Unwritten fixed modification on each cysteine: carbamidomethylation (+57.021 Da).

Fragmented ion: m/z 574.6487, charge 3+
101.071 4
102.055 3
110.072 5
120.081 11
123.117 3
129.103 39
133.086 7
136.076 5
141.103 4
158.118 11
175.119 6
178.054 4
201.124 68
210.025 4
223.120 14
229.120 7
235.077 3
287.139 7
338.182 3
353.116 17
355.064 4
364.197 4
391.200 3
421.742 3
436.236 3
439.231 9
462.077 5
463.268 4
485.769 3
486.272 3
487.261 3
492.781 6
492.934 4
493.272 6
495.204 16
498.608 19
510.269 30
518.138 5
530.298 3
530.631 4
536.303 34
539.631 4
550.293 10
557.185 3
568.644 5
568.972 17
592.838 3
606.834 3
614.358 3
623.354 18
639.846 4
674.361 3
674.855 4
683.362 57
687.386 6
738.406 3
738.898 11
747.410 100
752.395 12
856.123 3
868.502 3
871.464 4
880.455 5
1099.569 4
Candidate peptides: {"DIKSRLEQEIATYR": 0.99}
Matched intensity: 67% | Bonds covered: 11 of 13 | Organism: Homo sapiens | Order not fixed by the main ion series: R5-E7
Identified fragments:
101.071 4 imm Q
102.055 3 imm E
110.072 5 none
120.081 11 none
123.117 3 none
129.103 39 none
133.086 7 none
136.076 5 imm Y
141.103 4 none
158.118 11 none
175.119 6 y1
178.054 4 none
201.124 68 a2
210.025 4 none
223.120 14 none
229.120 7 b2
235.077 3 none
287.139 7 none
338.182 3 y2
353.116 17 none
355.064 4 none
364.197 4 none
391.200 3 none
421.742 3 b7²⁺
436.236 3 none
439.231 9 y3
462.077 5 none
463.268 4 none
485.769 3 b8²⁺
486.272 3 int SRLE
487.261 3 none
492.781 6 none
492.934 4 none
493.272 6 none
495.204 16 none
498.608 19 y12³⁺
510.269 30 y4
518.138 5 none
530.298 3 none
530.631 4 none
536.303 34 y13³⁺
539.631 4 none
550.293 10 b9²⁺
557.185 3 none
568.644 5 p-H2O³⁺
568.972 17 p-NH3³⁺
592.838 3 none
606.834 3 b10²⁺
614.358 3 none
623.354 18 y5
639.846 4 y10²⁺
674.361 3 y11-H2O²⁺
674.855 4 y11-NH3²⁺
683.362 57 y11²⁺
687.386 6 none
738.406 3 y12-H2O²⁺
738.898 11 y12-NH3²⁺
747.410 100 y12²⁺
752.395 12 y6
856.123 3 none
868.502 3 none
871.464 4 none
880.455 5 y7
1099.569 4 b9

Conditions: The sample comes from Homo sapiens. Sample details: genotype: wild type. These are peptides measured without any protease digest. The experiment used Orbitrap Exploris 480 as its mass spectrometer.